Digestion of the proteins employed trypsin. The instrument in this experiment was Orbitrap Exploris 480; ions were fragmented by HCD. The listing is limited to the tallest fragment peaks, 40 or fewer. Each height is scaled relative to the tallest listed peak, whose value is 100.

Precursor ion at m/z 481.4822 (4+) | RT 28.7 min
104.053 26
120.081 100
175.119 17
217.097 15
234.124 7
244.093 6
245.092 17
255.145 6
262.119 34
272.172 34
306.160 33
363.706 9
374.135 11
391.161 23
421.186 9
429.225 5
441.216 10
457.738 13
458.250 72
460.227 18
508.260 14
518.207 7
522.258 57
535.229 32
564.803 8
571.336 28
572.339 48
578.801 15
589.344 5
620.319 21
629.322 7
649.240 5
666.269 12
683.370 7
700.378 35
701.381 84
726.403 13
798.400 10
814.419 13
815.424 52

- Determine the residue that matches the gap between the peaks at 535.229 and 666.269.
  The observed gap, 131.040, agrees with the residue mass of methionine (M), 131.040.

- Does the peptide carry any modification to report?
  Negative.

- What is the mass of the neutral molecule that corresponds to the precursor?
  That works out to 1921.900 Da: (m/z − 1.00728) × 4.

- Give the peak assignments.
  175.119 (y1 +R), 306.160 (y2 +M), 421.186 (y3 +D), 535.229 (y4 +N), 666.269 (y5 +M), 589.344 (b5), 726.403 (b6 +H), 363.706 (b6²⁺), 429.225 (b7²⁺ +M), 457.738 (b8²⁺ +G), 522.258 (b9²⁺ +E), 578.801 (b10²⁺ +L), 629.322 (b11²⁺ +T), 518.207 (y4-NH3), 649.240 (y5-NH3), 571.336 (b5-H2O), 620.319 (b11-H2O²⁺), 104.053 (M immonium), 120.081 (F immonium)

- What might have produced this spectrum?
  1. TFRIAHMGELTMNDMR | 99%
Apparently also in the isolation window: FNEIWPR/2 at m/z 481.25, with 262.119 (b2), 272.172 (y2), 391.161 (b3), 458.250 (y3), 700.378 (y5), 814.419 (y6)